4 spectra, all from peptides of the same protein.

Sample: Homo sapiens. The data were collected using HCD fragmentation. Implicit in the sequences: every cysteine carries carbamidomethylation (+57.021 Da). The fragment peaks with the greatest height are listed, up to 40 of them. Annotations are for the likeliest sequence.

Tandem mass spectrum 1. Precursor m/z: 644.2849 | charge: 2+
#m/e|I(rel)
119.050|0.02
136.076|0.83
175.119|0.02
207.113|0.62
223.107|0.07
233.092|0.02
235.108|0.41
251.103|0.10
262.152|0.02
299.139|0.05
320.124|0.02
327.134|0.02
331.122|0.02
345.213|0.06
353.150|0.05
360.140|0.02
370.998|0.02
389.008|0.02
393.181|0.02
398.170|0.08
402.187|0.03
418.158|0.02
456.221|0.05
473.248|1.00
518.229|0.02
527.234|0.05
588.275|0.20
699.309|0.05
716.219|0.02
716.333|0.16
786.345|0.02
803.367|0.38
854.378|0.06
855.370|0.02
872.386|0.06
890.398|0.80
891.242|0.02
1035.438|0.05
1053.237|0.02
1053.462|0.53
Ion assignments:
- 175.119: y1 +R
- 262.152: y2 +S
- 473.248: y4 +PN
- 588.275: y5 +D
- 716.333: y6 +Q
- 803.367: y7 +S
- 402.187: y7++
- 890.398: y8 +S
- 1053.462: y9 +Y
- 527.234: y9++
- 235.108: b2 +AY
- 398.170: b3 +Y
- 456.221: y4-NH3
- 699.309: y6-NH3
- 786.345: y7-NH3
- 393.181: y7-H2O++
- 872.386: y8-H2O
- 518.229: y9-H2O++
- 207.113: a2
- 223.107: int. YS-CO
- 233.092: int. YS-H2O
- 251.103: int. YS
- 299.139: int. YY-CO
- 327.134: int. YY
- 418.158: int. SSQD
- 136.076: imm. Y
Best candidate: AYYSSQDPNSR - 99%

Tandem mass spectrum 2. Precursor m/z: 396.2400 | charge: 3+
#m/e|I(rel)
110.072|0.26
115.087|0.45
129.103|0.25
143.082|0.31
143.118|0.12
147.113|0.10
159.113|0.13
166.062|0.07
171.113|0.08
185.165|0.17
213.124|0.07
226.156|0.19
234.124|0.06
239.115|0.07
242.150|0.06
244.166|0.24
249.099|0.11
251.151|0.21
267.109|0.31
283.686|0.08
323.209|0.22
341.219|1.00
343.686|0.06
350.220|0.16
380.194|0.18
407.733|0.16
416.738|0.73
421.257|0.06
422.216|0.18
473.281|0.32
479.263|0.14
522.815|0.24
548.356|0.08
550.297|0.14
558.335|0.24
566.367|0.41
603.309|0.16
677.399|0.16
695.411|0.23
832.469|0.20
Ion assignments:
- 147.113: y1 +K
- 244.166: y2 +P
- 341.219: y3 +P
- 171.113: y3++
- 566.367: y5 +PK
- 283.686: y5++
- 695.411: y6 +E
- 832.469: y7 +H
- 416.738: y7++
- 473.281: y8++ +I
- 522.815: y9++ +V
- 558.335: y10++ +A
- 143.082: b2 +AA
- 242.150: b3 +V
- 129.103: y1-H2O
- 226.156: y2-H2O
- 323.209: y3-H2O
- 677.399: y6-H2O
- 407.733: y7-H2O++
- 115.087: a2
- 239.115: int. HE-CO
- 249.099: int. HE-H2O
- 251.151: int. IH
- 267.109: int. HE
- 350.220: int. VIH
- 380.194: int. IHE
- 421.257: int. AVIH
- 479.263: int. VIHE
- 110.072: imm. H
Best candidate: AAVIHEPKPPK - 90%

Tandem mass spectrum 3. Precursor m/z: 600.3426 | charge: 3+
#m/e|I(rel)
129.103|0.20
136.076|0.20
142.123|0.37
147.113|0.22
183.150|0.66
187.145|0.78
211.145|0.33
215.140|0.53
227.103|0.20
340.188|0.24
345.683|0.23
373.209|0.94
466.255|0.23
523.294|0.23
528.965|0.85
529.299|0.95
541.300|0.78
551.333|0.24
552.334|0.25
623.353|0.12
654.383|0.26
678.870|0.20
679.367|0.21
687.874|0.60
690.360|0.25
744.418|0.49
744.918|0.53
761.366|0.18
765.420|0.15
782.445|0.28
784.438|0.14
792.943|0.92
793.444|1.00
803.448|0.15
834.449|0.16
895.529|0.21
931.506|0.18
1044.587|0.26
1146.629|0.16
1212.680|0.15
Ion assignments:
- 147.113: y1 +K
- 373.209: y3 +PE
- 541.300: y5 +PA
- 654.383: y6 +L
- 782.445: y7 +Q
- 895.529: y8 +L
- 1146.629: y10 +NH
- 623.353: y11++ +V
- 687.874: y12++ +E
- 744.418: y13++ +L
- 792.943: y14++ +P
- 528.965: y14+++
- 215.140: b2 +IT
- 129.103: y1-H2O
- 523.294: y5-H2O
- 765.420: y7-NH3
- 678.870: y12-H2O++
- 679.367: y12-NH3++
- 187.145: a2
- 183.150: int. PL-CO
- 211.145: int. PL
- 227.103: int. PE
- 340.188: int. PLE
- 690.360: int. PLEVNH
- 529.299: y14+++ isotope
- 744.918: y13++ isotope
- 793.444: y14++ isotope
Best candidate: ITPLEVNHLQLPAPEK - 99%

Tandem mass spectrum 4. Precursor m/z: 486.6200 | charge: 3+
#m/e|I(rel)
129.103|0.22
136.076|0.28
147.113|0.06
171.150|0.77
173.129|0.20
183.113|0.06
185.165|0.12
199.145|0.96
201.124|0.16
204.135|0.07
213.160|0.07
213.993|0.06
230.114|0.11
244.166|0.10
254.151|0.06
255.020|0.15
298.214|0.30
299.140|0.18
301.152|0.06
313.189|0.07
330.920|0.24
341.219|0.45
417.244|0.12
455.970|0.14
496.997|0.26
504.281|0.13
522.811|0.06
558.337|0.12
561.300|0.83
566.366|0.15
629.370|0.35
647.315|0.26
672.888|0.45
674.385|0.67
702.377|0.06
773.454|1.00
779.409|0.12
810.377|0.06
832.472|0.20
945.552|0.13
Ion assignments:
- 147.113: y1 +K
- 244.166: y2 +P
- 341.219: y3 +P
- 566.366: y5 +PK
- 832.472: y7 +HE
- 945.552: y8 +I
- 522.811: y9++ +V
- 558.337: y10++ +A
- 629.370: y12++ +AA
- 672.888: y13++ +S
- 201.124: b2 +LS
- 129.103: y1-H2O
- 183.113: b2-H2O
- 254.151: b3-H2O
- 173.129: a2
- 230.114: int. SAA
- 301.152: int. SAAA
- 313.189: int. AAAV
Best candidate: LSAAAVIHEPKPPK - 99%

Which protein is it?
Neuronal vesicle trafficking-associated protein 2 (NSG2, Q9Y328).

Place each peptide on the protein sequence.
ITPLEVNHLQLPAPEK (28-43), AYYSSQDPNSR (119-129), LSAAAVIHEPKPPK (154-167), AAVIHEPKPPK (157-167).

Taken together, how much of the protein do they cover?
Coverage by residue: 41 of 171 (24%).